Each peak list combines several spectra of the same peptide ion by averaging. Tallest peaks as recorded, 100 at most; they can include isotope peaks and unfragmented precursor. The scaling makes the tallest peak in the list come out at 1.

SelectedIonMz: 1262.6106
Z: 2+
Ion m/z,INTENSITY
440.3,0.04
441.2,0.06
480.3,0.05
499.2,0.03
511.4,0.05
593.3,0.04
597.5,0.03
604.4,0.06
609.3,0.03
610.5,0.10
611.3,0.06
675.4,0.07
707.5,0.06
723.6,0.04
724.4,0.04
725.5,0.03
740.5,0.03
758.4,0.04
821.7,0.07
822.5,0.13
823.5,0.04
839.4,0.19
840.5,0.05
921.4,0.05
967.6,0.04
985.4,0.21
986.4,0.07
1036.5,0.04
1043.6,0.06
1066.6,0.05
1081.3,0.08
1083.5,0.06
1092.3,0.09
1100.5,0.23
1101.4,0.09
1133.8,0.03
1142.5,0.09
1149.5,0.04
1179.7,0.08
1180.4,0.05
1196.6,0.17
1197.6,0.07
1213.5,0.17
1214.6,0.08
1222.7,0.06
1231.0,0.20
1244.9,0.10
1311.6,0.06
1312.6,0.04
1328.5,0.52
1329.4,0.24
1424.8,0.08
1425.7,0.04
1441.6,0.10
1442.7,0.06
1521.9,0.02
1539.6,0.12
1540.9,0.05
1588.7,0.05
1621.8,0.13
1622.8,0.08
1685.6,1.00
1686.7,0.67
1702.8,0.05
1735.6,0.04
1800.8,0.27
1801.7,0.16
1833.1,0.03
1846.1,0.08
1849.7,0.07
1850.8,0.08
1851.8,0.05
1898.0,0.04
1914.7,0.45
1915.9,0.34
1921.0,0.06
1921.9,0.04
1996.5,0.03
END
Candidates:
  IQVVAVNDPFIDLDYM(+15.99)AYM(+15.99)FK (confident)
Explained intensity: 71%; Cleavages seen: 17 of 20; Source protein: Glyceraldehyde-3-phosphate dehydrogenase 2 (gpd3, O43026); Protein positions: 28-48
Marked peaks: 441.2 y3 | 675.4 y5 | 985.4 y7 | 1100.5 y8 | 1213.5 y9 | 1328.5 y10 | 1441.6 y11 | 1588.7 y12 | 1685.6 y13 | 1800.8 y14 | 1914.7 y15 | 1092.3 y18(2+) | 1142.5 y19(2+) | 440.3 b4 | 511.4 b5 | 610.5 b6 | 724.4 b7 | 839.4 b8 | 1196.6 b11 | 1311.6 b12 | 1424.8 b13 | 1702.8 b15 | 1921.0 b17 | 593.3 b6-NH3 | 707.5 b7-NH3 | 1066.6 b10-NH3 | 1179.7 b11-NH3 | 1521.9 b14-H2O | 822.5 b8-NH3 or y6 | 840.5 b8 iso1 | 986.4 y7 iso1 | 1101.4 y8 iso1 | 1197.6 b11 iso1 | 1214.6 y9 iso1 | 1312.6 b12 iso1 | 1329.4 y10 iso1 | 1425.7 b13 iso1 | 1442.7 y11 iso1 | 1686.7 y13 iso1 | 1801.7 y14 iso1 | 1921.9 b17 iso1

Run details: Sample source (organism): Schizosaccharomyces pombe. Acquired with CID fragmentation. Fragment m/z values are accurate only to about 0.5.